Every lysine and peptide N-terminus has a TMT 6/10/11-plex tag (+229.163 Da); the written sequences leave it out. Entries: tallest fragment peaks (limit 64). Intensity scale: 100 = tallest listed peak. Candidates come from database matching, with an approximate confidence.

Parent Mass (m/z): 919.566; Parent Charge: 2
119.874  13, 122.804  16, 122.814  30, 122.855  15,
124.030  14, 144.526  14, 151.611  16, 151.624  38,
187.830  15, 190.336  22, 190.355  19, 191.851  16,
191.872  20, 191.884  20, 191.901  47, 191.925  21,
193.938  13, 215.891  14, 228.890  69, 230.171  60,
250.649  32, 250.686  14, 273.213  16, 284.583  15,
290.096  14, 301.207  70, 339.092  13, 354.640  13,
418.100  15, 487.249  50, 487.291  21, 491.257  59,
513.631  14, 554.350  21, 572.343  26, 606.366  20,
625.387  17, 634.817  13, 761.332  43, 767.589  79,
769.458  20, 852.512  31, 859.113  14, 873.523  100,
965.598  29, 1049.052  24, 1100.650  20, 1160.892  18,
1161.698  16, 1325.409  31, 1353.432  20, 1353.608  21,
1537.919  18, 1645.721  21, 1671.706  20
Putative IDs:
- APGVAINLPGITEK [0.99]
Modifications: only the fixed ones; Chemical formula: C78[13C]8H146N18[15N]2O23; Theoretical neutral mass: 1837.1079 Da; Bond coverage: 7 of 13; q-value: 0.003; Source protein: Pyruvate kinase (pyk, A0A7Y7UHL5); Position in protein: 163-176; Neutral mass: 1837.117 Da; Specificity: one end was not made by the enzyme
Fragment matches: {"y3": 606.37, "y6": 873.52, "y8": 1100.65, "y13": 1537.92, "y13^2+": 769.46, "b1": 301.21, "b4": 554.35, "b5": 625.39, "b7": 852.51, "b8": 965.60, "a1": 273.21, "intact tag": 230.17}

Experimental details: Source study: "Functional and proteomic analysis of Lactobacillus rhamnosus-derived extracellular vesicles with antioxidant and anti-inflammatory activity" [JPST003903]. Species of origin: Lacticaseibacillus rhamnosus. Conditions of this sample: strain: BS-Pro-8 (KCTC 15876BP); material: bacterial vesicles (extracellular vesicles and cell-derived vesicles, pooled); method: TMT 6-plex, nano-LC C18, Orbitrap Exploris 480; tmt channels: extracellular vesicles and cell-derived vesicles. Proteins were subjected to digestion with trypsin. Fragmentation method: HCD.